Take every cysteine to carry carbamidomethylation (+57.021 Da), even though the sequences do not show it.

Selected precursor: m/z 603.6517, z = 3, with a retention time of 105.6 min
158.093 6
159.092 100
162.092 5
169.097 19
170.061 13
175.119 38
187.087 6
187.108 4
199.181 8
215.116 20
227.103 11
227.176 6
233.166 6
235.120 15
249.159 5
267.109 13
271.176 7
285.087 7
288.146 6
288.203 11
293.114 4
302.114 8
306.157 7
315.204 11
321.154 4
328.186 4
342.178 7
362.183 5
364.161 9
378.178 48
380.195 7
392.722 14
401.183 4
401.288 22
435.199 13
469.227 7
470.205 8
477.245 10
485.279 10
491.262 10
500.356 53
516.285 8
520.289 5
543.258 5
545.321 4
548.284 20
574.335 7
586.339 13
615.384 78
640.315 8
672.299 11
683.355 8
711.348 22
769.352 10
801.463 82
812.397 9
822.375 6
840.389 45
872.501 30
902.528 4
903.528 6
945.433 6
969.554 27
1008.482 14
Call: APHELYEPAWDVLLR [0.99]
PTMs: none
Bond coverage: 13 of 14
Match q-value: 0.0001
Precursor neutral mass: 1807.933 Da
Peak annotations:
158.093	y1-17
159.092	immonium W
169.097	b2
175.119	y1
199.181	LL-28 internal
227.103	EP internal
227.176	LL internal
235.120	PH internal
267.109	HE internal
271.176	y2-17
288.146	b3-18
288.203	y2
293.114	YE internal
302.114	WD internal
306.157	b3
328.186	DVL internal
362.183	HEL-18 internal
364.161	PHE internal
380.195	HEL internal
392.722	y6-17^2
401.183	WDV internal
401.288	y3
435.199	b4
469.227	b8^2
470.205	PAWD internal
477.245	PHEL internal
485.279	y8^2
500.356	y4
520.289	a5
543.258	HELY internal
548.284	b5
615.384	y5
683.355	a6
711.348	b6
769.352	PHELYE internal
801.463	y6
812.397	a7
822.375	b7-18
840.389	b7
872.501	y7
969.554	y8
1008.482	b9

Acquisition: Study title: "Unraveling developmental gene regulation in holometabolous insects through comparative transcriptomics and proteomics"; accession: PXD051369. Organism of origin: Bombyx mori. Recorded for this sample: material: whole animal; time: egg, freshly laid (white); stage: egg. Digested with trypsin. Precursors were fragmented using HCD; instrument: Orbitrap Exploris 480.